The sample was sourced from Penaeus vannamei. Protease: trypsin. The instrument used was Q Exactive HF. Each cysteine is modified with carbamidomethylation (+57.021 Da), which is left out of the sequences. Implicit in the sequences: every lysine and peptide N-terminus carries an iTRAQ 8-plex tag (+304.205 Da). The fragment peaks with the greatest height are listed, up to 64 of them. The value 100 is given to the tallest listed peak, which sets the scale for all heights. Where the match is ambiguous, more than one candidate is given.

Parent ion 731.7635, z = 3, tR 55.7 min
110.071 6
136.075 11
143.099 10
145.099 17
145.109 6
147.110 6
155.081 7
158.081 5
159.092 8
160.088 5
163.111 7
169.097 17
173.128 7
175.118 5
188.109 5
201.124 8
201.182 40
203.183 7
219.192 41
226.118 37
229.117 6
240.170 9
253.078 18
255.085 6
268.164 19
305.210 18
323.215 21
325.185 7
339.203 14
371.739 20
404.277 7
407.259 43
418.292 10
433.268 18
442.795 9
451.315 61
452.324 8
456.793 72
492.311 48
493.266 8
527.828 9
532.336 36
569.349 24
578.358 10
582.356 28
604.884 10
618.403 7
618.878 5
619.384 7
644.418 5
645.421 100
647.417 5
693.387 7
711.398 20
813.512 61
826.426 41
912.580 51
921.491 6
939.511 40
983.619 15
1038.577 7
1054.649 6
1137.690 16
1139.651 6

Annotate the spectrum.
- b3, 645.421
- b5, 813.512
- y1, 451.315
- b6, 912.580
- y4, 826.426
- y5, 939.511
- b2, 532.336
- y2, 582.356
- y3, 711.398
- internal-PAV, 268.164
- b1, 433.268
- tag ion, 305.210
- internal-PA, 169.097
- b9-H2O, 1137.690
- b7, 983.619
- internal-PAVA, 339.203
- internal-TV, 201.124
- y3-H2O, 693.387
- internal-TV-CO, 173.128
- y6, 1038.577
- b8, 1054.649
- internal-LD, 229.117
- y5-H2O, 921.491

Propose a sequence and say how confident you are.
1) QVLPAVAATVLDEMK (0.99)

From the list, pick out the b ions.
b1, b2, b3, b5, b6, b7 and b8.

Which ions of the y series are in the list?
y1, y2, y3, y4, y5 and y6.

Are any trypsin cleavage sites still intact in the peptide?
No site was missed.

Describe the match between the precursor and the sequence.
The theoretical m/z is 731.7639, which gives an error of -0.6 ppm.